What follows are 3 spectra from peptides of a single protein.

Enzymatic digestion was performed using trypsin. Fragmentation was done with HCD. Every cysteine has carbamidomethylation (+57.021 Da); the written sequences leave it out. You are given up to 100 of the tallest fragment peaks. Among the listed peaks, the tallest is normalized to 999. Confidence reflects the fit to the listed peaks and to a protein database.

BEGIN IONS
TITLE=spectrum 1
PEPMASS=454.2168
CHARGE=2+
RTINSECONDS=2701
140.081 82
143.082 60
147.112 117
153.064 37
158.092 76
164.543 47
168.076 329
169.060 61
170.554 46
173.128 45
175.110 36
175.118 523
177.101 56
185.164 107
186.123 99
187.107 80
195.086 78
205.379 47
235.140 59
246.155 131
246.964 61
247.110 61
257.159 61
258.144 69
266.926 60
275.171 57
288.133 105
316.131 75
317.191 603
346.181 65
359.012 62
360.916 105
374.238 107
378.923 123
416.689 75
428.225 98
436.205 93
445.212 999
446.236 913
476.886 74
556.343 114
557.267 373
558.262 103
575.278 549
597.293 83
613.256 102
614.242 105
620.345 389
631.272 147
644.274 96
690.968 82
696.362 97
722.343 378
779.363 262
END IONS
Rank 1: QGFEEAAR
Assignment confidence: 0.99
Lower-ranked matches: none found
Ion assignments:
- 175.118: y1
- 246.155: y2
- 317.191: y3
- 446.236: y4
- 575.278: y5
- 722.343: y6
- 779.363: y7
- 428.225: y4-H2O
- 557.267: y5-H2O
- 168.076: b2-H2O
- 169.060: b2-NH3
- 316.131: b3-NH3
- 644.274: b6-H2O
- 158.092: a2
- 445.212: p-H2O^2
- 143.082: int(AA)

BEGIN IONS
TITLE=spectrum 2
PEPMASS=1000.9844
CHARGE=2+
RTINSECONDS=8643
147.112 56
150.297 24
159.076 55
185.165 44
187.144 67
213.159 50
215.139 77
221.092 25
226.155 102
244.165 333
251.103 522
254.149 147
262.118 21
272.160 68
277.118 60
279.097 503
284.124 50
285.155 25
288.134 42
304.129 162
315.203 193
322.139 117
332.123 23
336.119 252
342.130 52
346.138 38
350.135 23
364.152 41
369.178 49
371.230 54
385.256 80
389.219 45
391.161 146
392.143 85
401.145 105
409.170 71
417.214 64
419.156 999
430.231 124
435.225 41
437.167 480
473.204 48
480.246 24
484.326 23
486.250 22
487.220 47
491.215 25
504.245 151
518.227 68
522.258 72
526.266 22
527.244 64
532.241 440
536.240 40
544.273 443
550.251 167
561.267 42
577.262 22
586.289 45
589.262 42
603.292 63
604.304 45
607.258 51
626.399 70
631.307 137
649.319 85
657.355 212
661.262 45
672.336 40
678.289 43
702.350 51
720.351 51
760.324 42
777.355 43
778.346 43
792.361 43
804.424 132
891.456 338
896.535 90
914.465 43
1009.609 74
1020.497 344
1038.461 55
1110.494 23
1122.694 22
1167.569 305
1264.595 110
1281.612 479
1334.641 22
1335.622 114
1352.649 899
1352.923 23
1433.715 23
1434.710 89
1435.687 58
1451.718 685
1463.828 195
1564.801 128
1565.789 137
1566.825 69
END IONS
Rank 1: DYGTIVANFESFINDAPK
Assignment confidence: 0.99
Lower-ranked matches: none found
Ion assignments:
- 147.112: y1
- 244.165: y2
- 315.203: y3
- 430.231: y4
- 544.273: y5
- 657.355: y6
- 804.424: y7
- 891.456: y8
- 1020.497: y9
- 1167.569: y10
- 1281.612: y11
- 1352.649: y12
- 1451.718: y13
- 1564.801: y14
- 279.097: b2
- 336.119: b3
- 437.167: b4
- 550.251: b5
- 649.319: b6
- 720.351: b7
- 226.155: y2-H2O
- 526.266: y5-H2O
- 527.244: y5-NH3
- 1264.595: y11-NH3
- 1334.641: y12-H2O
- 1335.622: y12-NH3
- 1433.715: y13-H2O
- 419.156: b4-H2O
- 532.241: b5-H2O
- 631.307: b6-H2O
- 702.350: b7-H2O
- 251.103: a2
- 409.170: a4
- 522.258: a5
- 159.076: int(GT)
- 185.165: int(IV-CO)
- 187.144: int(TI-CO)
- 213.159: int(IV)
- 215.139: int(TI)
- 221.092: int(YG)
- 254.149: int(GTI-H2O)
- 262.118: int(NF)
- 272.160: int(GTI)
- 277.118: int(FE)
- 284.124: int(DAP)
- 285.155: int(VAN)
- 304.129: int(YGT-H2O)
- 322.139: int(YGT)
- 346.138: int(FES-H2O)
- 364.152: int(FES)
- 371.230: int(GTIV)
- 391.161: int(NFE)
- 435.225: int(YGTI)

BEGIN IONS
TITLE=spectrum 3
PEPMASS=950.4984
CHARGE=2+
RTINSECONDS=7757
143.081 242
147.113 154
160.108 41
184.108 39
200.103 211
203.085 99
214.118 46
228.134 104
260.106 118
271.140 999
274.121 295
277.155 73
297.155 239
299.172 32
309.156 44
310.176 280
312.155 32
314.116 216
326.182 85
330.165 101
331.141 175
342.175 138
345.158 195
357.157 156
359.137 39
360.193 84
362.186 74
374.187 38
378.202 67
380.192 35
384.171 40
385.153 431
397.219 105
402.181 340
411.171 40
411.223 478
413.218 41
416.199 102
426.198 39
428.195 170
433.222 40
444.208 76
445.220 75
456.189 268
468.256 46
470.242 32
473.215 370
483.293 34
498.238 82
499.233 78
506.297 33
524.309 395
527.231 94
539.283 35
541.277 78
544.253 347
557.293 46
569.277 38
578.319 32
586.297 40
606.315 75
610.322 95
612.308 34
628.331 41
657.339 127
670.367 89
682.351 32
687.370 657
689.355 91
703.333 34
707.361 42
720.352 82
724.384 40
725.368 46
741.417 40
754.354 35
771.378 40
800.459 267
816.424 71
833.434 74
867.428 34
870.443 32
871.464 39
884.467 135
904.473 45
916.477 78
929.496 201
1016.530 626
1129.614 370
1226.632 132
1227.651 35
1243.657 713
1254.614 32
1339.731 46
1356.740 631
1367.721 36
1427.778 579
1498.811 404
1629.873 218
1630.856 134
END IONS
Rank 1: AAQMAALNLSEIYLTYK
Assignment confidence: 0.99
Lower-ranked matches: none found
Ion assignments:
- 147.113: y1
- 310.176: y2
- 411.223: y3
- 524.309: y4
- 687.370: y5
- 800.459: y6
- 929.496: y7
- 1016.530: y8
- 1129.614: y9
- 1243.657: y10
- 1356.740: y11
- 1427.778: y12
- 1498.811: y13
- 143.081: b2
- 271.140: b3
- 402.181: b4
- 473.215: b5
- 544.253: b6
- 657.339: b7
- 771.378: b8
- 884.467: b9
- 506.297: y4-H2O
- 1226.632: y10-NH3
- 670.367: y11-NH3^2
- 384.171: b4-H2O
- 385.153: b4-NH3
- 456.189: b5-NH3
- 527.231: b6-NH3
- 754.354: b8-NH3
- 374.187: a4
- 445.220: a5
- 200.103: int(AQ)
- 203.085: int(MA)
- 228.134: int(LN)
- 260.106: int(QM)
- 274.121: int(MAA)
- 277.155: int(IY)
- 299.172: int(ALN)
- 312.155: int(LSE-H2O)
- 330.165: int(LSE)
- 331.141: int(AQM)
- 360.193: int(YLT-H2O)
- 378.202: int(YLT)
- 444.208: int(NLSE)

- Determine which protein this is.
  Tetratricopeptide repeat-like domain-containing protein (B9G79_08960, A0A1Z3N895, Bdellovibrio bacteriovorus).

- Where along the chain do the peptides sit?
  QGFEEAAR (78-85), DYGTIVANFESFINDAPK (115-132), AAQMAALNLSEIYLTYK (135-151).

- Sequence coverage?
  covered=43; length=268 residues; coverage=16%